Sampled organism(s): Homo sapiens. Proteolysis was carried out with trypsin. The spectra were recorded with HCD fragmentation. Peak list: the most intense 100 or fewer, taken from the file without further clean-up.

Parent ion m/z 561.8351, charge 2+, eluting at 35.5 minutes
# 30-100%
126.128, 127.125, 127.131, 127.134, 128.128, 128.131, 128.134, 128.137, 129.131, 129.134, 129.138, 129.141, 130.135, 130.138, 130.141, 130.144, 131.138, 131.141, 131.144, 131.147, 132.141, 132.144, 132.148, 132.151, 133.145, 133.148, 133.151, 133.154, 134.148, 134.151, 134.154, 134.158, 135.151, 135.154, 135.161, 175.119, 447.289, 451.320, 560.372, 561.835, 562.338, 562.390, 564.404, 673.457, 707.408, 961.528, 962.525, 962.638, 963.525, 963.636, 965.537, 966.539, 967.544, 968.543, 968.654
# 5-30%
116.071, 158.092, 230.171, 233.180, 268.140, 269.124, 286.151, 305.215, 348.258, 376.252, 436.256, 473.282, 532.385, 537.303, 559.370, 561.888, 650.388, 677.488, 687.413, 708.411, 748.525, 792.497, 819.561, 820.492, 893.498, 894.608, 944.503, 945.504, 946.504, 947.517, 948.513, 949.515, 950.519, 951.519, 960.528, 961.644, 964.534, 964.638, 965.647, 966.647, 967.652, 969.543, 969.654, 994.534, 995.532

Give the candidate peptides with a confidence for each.
  (tmtpro)-MTLGLQR | 99%

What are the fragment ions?
175.119 [y1], 473.282 [y4], 687.413 [y6], 436.256 [b1], 537.303 [b2], 650.388 [b3], 707.408 [b4], 820.492 [b5], 158.092 [y1-NH3], 286.151 [y2-NH3], 792.497 [a5], 561.835 [precursor 2+], 305.215 [tag ion], 126.128 [tag reporter], 127.125 [tag reporter], 127.131 [tag reporter], 127.134 [tag reporter], 128.128 [tag reporter], 128.131 [tag reporter], 128.134 [tag reporter], 128.137 [tag reporter], 129.131 [tag reporter], 129.134 [tag reporter], 129.138 [tag reporter], 129.141 [tag reporter], 130.135 [tag reporter], 130.138 [tag reporter], 130.141 [tag reporter], 130.144 [tag reporter], 131.138 [tag reporter], 131.141 [tag reporter], 131.144 [tag reporter], 131.147 [tag reporter], 132.141 [tag reporter], 132.144 [tag reporter], 132.148 [tag reporter], 132.151 [tag reporter], 133.145 [tag reporter], 133.148 [tag reporter], 133.151 [tag reporter], 133.154 [tag reporter], 134.148 [tag reporter], 134.151 [tag reporter], 134.154 [tag reporter], 134.158 [tag reporter], 135.151 [tag reporter], 135.154 [tag reporter], 135.161 [tag reporter], 562.338 [precursor 2+ iso1], 708.411 [b4 iso1]

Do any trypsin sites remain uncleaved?
It has none.

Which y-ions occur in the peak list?
y1, y4 and y6.